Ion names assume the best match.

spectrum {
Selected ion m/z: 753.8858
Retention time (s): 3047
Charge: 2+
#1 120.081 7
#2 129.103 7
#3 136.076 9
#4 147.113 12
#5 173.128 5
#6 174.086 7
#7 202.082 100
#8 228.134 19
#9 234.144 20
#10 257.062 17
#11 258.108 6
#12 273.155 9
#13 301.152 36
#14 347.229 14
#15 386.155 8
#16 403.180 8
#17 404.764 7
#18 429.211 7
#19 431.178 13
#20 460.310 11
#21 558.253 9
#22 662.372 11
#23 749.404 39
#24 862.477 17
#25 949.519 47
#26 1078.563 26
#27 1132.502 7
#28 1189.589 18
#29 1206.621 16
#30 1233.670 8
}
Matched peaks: y1 +K at 147.113 | y2 +S at 234.144 | y3 +I at 347.229 | y4 +I at 460.310 | y6 +SD at 662.372 | y7 +S at 749.404 | y9 +SI at 949.519 | y10 +E at 1078.563 | y11 +Q at 1206.621 | b2 +SN at 202.082 | b3 +V at 301.152 | b4 +Q at 429.211 | b5 +E at 558.253 | y1-H2O at 129.103 | y11-NH3 at 1189.589 | a2 at 174.086 | a3 at 273.155 | VQ internal at 228.134 | QE internal at 258.108 | ISSD internal at 403.180
Ranked matches:
#1 SNVQESISSDIISK	99%
Mods: none; Precursor error: -0.2 ppm; Matched intensity: 81%; Backbone bonds with an ion: 10 of 13; Source protein: Accumulates dyads protein 3 (ADY3, Q07732)

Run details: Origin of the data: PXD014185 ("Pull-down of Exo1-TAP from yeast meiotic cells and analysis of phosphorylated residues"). Sample from Saccharomyces cerevisiae. TAP pull-down on IgG magnetic beads with benzonase, SDS-PAGE, Exo1-TAP band excised, in-gel trypsin/LysC digestion; nanoLC C18 91 min gradient, Q Exactive HF-X, top20 HCD DDA. Sample conditions: strain: VBD2070; material: meiotic cells; genotype: ndt80 deletion, Exo1-TAP, inducible CDC5; treatment: CDC5 induction; time: 8 h 15 min in meiosis (1 h 15 min after CDC5 induction); medium: sporulation medium; extract: Exo1-TAP pull-down, excised gel band. Proteins were digested with trypsin. Mass spectrometer: Q Exactive HF-X. Fragmentation method: HCD.